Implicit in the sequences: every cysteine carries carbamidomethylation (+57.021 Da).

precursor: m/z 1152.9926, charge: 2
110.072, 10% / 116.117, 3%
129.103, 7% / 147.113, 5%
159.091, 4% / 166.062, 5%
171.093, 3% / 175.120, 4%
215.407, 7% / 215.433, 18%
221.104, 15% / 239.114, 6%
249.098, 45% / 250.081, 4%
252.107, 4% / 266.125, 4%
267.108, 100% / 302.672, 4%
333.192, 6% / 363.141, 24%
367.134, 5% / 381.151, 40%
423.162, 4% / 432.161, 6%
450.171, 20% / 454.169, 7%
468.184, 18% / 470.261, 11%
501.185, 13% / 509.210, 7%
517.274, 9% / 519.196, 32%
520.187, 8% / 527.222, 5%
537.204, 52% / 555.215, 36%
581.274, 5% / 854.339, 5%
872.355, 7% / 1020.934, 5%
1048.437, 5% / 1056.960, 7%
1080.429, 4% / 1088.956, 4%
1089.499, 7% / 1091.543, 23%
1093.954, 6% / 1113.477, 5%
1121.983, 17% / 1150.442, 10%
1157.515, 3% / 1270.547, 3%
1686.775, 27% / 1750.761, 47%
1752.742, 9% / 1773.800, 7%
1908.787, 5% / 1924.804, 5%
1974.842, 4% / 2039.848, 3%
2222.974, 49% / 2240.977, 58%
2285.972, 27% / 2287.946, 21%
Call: EHNSSPGYYDGRYWT[+27.9949]MWK
How sure: 0.70
Assignments:
110.072, 10% [immonium H] / 116.117, 3% [unknown]
129.103, 7% [y(1)-H2O] / 147.113, 5% [y(1)]
159.091, 4% [immonium W] / 166.062, 5% [unknown]
171.093, 3% [unknown] / 175.120, 4% [unknown]
215.407, 7% [unknown] / 215.433, 18% [unknown]
221.104, 15% [unknown] / 239.114, 6% [a(2)]
249.098, 45% [b(2)-H2O] / 250.081, 4% [unknown]
252.107, 4% [int HN] / 266.125, 4% [unknown]
267.108, 100% [b(2)] / 302.672, 4% [unknown]
333.192, 6% [y(2)] / 363.141, 24% [b(3)-H2O]
367.134, 5% [unknown] / 381.151, 40% [b(3)]
423.162, 4% [unknown] / 432.161, 6% [unknown]
450.171, 20% [b(4)-H2O] / 454.169, 7% [unknown]
468.184, 18% [b(4)] / 470.261, 11% [unknown]
501.185, 13% [unknown] / 509.210, 7% [b(9)-H2O++]
517.274, 9% [unknown] / 519.196, 32% [unknown]
520.187, 8% [unknown] / 527.222, 5% [a(5)]
537.204, 52% [b(5)-H2O] / 555.215, 36% [b(5)]
581.274, 5% [unknown] / 854.339, 5% [b(8)-H2O]
872.355, 7% [b(8)] / 1020.934, 5% [unknown]
1048.437, 5% [unknown] / 1056.960, 7% [unknown]
1080.429, 4% [unknown] / 1088.956, 4% [unknown]
1089.499, 7% [unknown] / 1091.543, 23% [unknown]
1093.954, 6% [unknown] / 1113.477, 5% [unknown]
1121.983, 17% [unknown] / 1150.442, 10% [b(10)]
1157.515, 3% [unknown] / 1270.547, 3% [unknown]
1686.775, 27% [unknown] / 1750.761, 47% [y(13)]
1752.742, 9% [unknown] / 1773.800, 7% [unknown]
1908.787, 5% [unknown] / 1924.804, 5% [unknown]
1974.842, 4% [unknown] / 2039.848, 3% [unknown]
2222.974, 49% [unknown] / 2240.977, 58% [unknown]
2285.972, 27% [unknown] / 2287.946, 21% [unknown]

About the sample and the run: Source organism: Brachypodium distachyon. Recorded for this sample: material: leaf; health: healthy; extract: co-immunoprecipitation eluate, in-gel trypsin digest. The peptides result from digestion with trypsin. Measurements were performed with Q Exactive HF as the instrument. Note that fragments of known charge are reported as if singly charged.